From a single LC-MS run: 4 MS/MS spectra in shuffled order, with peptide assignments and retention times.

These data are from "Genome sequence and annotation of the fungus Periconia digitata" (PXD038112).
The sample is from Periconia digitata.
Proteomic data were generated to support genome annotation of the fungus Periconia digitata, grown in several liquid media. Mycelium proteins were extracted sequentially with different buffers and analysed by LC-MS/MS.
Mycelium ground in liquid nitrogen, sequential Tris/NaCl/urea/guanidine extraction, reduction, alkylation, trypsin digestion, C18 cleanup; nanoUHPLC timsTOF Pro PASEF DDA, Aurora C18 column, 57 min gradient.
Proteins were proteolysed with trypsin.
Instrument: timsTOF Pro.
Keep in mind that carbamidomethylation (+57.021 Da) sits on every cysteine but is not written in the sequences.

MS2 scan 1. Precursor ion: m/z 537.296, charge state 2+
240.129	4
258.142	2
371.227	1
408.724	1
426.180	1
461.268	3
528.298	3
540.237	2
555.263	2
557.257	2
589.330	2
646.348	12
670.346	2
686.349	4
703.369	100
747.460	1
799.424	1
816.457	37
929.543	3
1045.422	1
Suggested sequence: GSLLGGQSNIK
Posterior probability: 99%
Next best: -
Peak identities: 461.268 (y4) | 589.330 (y5) | 646.348 (y6) | 703.369 (y7) | 816.457 (y8) | 408.724 (y8²⁺) | 929.543 (y9) | 258.142 (b3) | 371.227 (b4) | 686.349 (y7-NH3) | 799.424 (y8-NH3) | 240.129 (b3-H2O) | 528.298 (parent-H2O²⁺)
Elution time: 15.8 minutes

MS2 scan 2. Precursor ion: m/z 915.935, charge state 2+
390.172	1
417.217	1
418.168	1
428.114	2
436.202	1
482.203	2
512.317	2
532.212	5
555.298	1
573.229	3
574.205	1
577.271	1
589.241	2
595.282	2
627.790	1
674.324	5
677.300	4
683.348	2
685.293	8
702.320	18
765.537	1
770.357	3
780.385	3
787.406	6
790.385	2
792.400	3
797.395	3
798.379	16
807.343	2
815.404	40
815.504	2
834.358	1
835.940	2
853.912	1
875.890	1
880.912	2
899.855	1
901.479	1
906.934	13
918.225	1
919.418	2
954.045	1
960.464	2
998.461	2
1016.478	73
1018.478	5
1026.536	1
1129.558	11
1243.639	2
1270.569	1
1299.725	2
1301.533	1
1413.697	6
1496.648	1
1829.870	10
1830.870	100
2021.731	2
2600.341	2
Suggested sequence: CSGLNGLIPLEEMQNR
Posterior probability: 99%
Next best: -
Peak identities: 417.217 (y3) | 677.300 (y5) | 919.418 (y7) | 1016.478 (y8) | 1129.558 (y9) | 1413.697 (y12) | 792.400 (y14²⁺) | 835.940 (y15²⁺) | 418.168 (b4) | 532.212 (b5) | 589.241 (b6) | 702.320 (b7) | 815.404 (b8) | 998.461 (y8-H2O) | 685.293 (b7-NH3) | 797.395 (b8-H2O) | 798.379 (b8-NH3) | 674.324 (a7) | 787.406 (a8) | 906.934 (parent-H2O²⁺) | 1830.870 (parent)
Elution time: 35.6 minutes

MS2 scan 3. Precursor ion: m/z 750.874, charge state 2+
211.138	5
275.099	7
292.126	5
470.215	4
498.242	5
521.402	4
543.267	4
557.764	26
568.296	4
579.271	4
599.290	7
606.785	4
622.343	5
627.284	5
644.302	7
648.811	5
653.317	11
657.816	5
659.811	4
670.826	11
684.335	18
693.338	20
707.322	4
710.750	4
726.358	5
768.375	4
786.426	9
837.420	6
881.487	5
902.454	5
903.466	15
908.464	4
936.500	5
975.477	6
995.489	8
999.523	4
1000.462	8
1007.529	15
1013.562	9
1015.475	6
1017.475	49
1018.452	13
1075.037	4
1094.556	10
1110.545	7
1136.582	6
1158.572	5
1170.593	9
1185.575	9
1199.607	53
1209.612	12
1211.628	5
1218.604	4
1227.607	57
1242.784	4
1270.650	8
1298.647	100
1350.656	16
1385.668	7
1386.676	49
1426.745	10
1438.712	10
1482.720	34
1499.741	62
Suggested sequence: YQVGGLHFDPIASP
Posterior probability: 99%
Next best: -
Peak identities: 1110.545 (y11) | 1209.612 (y12) | 292.126 (b2) | 1017.475 (b9) | 557.764 (b10²⁺) | 1227.607 (b11) | 1298.647 (b12) | 1385.668 (b13) | 693.338 (b13²⁺) | 275.099 (b2-NH3) | 684.335 (b13-H2O²⁺) | 1199.607 (a11) | 1270.650 (a12)
Elution time: 34.5 minutes

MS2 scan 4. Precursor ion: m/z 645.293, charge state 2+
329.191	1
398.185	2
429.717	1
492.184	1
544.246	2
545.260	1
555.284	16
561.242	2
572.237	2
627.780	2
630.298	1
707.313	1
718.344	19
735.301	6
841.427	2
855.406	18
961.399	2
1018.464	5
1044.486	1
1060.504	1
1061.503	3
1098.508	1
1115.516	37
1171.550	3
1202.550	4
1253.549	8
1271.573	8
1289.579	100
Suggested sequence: SSPYHYPEGPR
Posterior probability: 99%
Next best: -
Peak identities: 329.191 (y3) | 555.284 (y5) | 718.344 (y6) | 855.406 (y7) | 1018.464 (y8) | 1115.516 (y9) | 1202.550 (y10) | 572.237 (b5) | 735.301 (b6) | 961.399 (b8) | 544.246 (a5) | 707.313 (a6) | 1289.579 (parent) | 561.242 (PYHY internal)
Elution time: 10.8 minutes